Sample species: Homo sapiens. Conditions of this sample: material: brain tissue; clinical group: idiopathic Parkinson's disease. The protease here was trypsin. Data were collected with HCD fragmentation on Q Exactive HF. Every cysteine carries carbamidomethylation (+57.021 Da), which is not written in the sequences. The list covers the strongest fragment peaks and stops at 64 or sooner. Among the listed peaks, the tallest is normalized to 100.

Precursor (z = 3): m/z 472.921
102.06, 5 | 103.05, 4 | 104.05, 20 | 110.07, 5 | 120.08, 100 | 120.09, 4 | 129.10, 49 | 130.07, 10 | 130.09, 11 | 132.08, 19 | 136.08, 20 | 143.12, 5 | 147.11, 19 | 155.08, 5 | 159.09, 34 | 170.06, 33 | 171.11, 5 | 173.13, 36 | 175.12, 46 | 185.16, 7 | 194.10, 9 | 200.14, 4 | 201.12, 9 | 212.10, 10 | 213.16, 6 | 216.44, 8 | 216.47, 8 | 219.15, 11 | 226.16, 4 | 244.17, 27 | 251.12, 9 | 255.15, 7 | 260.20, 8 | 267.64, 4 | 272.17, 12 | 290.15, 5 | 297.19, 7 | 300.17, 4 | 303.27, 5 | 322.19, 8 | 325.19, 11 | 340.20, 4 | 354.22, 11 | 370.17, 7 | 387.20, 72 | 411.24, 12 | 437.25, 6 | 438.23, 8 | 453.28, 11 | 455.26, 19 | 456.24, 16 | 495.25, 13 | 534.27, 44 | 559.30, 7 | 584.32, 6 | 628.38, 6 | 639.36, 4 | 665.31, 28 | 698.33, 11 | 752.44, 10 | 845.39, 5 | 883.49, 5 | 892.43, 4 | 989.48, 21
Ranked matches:
1. WLKPGGLMFPDR (confidence 0.99)
Modifications: none
Calculated monoisotopic mass: 1415.7384 Da
Matched intensity: 54%
Bonds covered: 9 of 11
Protein's organism: Homo sapiens
Identified fragments: 104.05 = imm M, 120.08 = imm F, 143.12 = GL-CO internal, 155.08 = PG internal, 159.09 = imm W, 171.11 = GL internal, 175.12 = y1, 194.10 = y3 2+, 212.10 = PGG internal, 226.16 = KP internal, 267.64 = y4 2+, 272.17 = a2, 290.15 = y2, 300.17 = b2, 325.19 = PGGL internal, 340.20 = KPGG internal, 370.17 = y3-NH3, 387.20 = y3, 411.24 = b3-NH3, 495.25 = y9 2+, 534.27 = y4, 559.30 = y10 2+, 639.36 = b6, 665.31 = y5, 752.44 = b7, 883.49 = b8, 892.43 = y8, 989.48 = y9